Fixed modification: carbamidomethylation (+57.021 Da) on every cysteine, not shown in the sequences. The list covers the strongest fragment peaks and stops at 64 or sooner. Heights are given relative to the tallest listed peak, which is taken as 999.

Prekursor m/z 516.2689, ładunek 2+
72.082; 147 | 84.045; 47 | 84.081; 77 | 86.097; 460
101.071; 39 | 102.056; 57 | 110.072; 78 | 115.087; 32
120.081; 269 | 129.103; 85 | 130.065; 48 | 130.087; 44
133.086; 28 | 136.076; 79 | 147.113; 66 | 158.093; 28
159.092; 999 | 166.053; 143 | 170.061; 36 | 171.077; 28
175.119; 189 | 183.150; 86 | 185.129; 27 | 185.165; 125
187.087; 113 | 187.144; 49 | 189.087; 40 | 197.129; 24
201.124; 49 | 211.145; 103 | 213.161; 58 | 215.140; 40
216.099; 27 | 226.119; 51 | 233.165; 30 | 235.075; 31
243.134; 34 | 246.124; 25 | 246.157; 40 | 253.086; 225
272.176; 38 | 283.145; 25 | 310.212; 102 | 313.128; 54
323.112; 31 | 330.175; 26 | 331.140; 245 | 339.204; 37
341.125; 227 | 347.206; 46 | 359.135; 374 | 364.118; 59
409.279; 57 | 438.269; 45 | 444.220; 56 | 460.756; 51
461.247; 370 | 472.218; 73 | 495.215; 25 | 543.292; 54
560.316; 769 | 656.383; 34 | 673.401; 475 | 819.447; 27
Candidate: [Formyl]-GSWLVNTAR
How sure: 65%
Other possibilities: GS[Formyl]WLVNTAR (prob. 20%)
Too few site-determining ions to place the modification firmly.
Protein match: Formate dehydrogenase (SMACR_02657, A0A8S9A2M9) | Residues: 324-332 | Protein's organism: Sordaria macrospora | Measured neutral mass: 1030.523 Da
Identified fragments (first sequence):
72.082; 147 = V immonium | 84.045; 47 = none | 84.081; 77 = none | 86.097; 460 = L/I immonium
101.071; 39 = none | 102.056; 57 = none | 110.072; 78 = none | 115.087; 32 = none
120.081; 269 = none | 129.103; 85 = none | 130.065; 48 = none | 130.087; 44 = none
133.086; 28 = none | 136.076; 79 = none | 147.113; 66 = none | 158.093; 28 = y1-NH3+
159.092; 999 = W immonium | 166.053; 143 = none | 170.061; 36 = none | 171.077; 28 = none
175.119; 189 = y1+ | 183.150; 86 = none | 185.129; 27 = none | 185.165; 125 = internal-LV-CO
187.087; 113 = none | 187.144; 49 = none | 189.087; 40 = none | 197.129; 24 = none
201.124; 49 = none | 211.145; 103 = none | 213.161; 58 = internal-LV | 215.140; 40 = none
216.099; 27 = internal-NT | 226.119; 51 = none | 233.165; 30 = none | 235.075; 31 = none
243.134; 34 = none | 246.124; 25 = none | 246.157; 40 = y2+ | 253.086; 225 = none
272.176; 38 = none | 283.145; 25 = none | 310.212; 102 = none | 313.128; 54 = none
323.112; 31 = none | 330.175; 26 = y3-NH3+ | 331.140; 245 = a3+ | 339.204; 37 = none
341.125; 227 = b3-H2O+ | 347.206; 46 = y3+ | 359.135; 374 = b3+ | 364.118; 59 = none
409.279; 57 = none | 438.269; 45 = none | 444.220; 56 = y4-NH3+ | 460.756; 51 = none
461.247; 370 = y4+ | 472.218; 73 = b4+ | 495.215; 25 = none | 543.292; 54 = y5-NH3+
560.316; 769 = y5+ | 656.383; 34 = none | 673.401; 475 = y6+ | 819.447; 27 = none

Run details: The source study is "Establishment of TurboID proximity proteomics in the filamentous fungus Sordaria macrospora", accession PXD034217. Origin (species): Sordaria macrospora. Sample details: material: mycelium; medium: Sordaria Westergaard's medium with 50 nM biotin and 40 mg/L arginine; time: 4 days growth; treatment: biotin boost 10 µM, 30 min; extract: biotin affinity purification (Strep-Tactin). The digest was prepared with trypsin. These spectra were measured on Q Exactive HF. The software merged each recognised isotope cluster into one peak at charge 1.